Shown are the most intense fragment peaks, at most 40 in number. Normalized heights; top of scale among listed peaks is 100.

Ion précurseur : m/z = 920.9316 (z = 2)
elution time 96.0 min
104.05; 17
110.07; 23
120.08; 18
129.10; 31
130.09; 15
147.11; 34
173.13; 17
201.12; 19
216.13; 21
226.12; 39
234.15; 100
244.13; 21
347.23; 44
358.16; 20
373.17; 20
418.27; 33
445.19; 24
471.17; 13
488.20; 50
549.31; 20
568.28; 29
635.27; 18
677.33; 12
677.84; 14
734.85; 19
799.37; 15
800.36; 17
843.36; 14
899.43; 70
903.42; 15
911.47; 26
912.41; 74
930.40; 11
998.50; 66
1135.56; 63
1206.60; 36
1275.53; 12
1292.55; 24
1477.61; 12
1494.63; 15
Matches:
1) [Carbamyl]-SIEDFAHSSFQMALSK [0.99]
Mods: carbamylation on the N-terminus | Chemical formula: C80H121N21O27S | Precursor error: +1.4 ppm | Cleavages seen: 12 of 15 | Protein match: Isocitrate dehydrogenase [NADP] cytoplasmic (IDH1, O75874) | Position in protein: 188-203 | Neutral mass: 1839.849 Da | Order taken from the database: S1-I2, S9-Q11
Fragment assignments:
m/z 104.05: imm(M)
m/z 110.07: imm(H)
m/z 120.08: imm(F)
m/z 129.10: y(1)-H2O+
m/z 130.09: y(1)-NH3+
m/z 147.11: y(1)+
m/z 173.13: int LS-CO
m/z 201.12: int LS
m/z 216.13: a(2)+
m/z 226.12: b(2)-H2O+
m/z 234.15: y(2)+
m/z 244.13: b(2)+
m/z 347.23: y(3)+
m/z 358.16: int IED
m/z 373.17: b(3)+
m/z 418.27: y(4)+
m/z 488.20: b(4)+
m/z 549.31: y(5)+
m/z 568.28: y(10)++
m/z 635.27: b(5)+
m/z 734.85: y(13)++
m/z 799.37: y(14)++
m/z 843.36: b(7)+
m/z 911.47: y(8)+
m/z 912.41: p-NH3++
m/z 930.40: b(8)+
m/z 998.50: y(9)+
m/z 1135.56: y(10)+
m/z 1206.60: y(11)+
m/z 1275.53: b(11)-NH3+
m/z 1292.55: b(11)+
m/z 1477.61: b(13)-NH3+
m/z 1494.63: b(13)+

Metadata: Sample: Homo sapiens. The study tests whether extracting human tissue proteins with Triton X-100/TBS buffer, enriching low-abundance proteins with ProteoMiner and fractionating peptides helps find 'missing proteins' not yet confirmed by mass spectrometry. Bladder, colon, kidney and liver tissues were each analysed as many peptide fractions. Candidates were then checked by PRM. Conditions of this sample: material: bladder tissue; method: LC-MS/MS, Q Exactive HF. Digest: trypsin. The fragmentation method was HCD.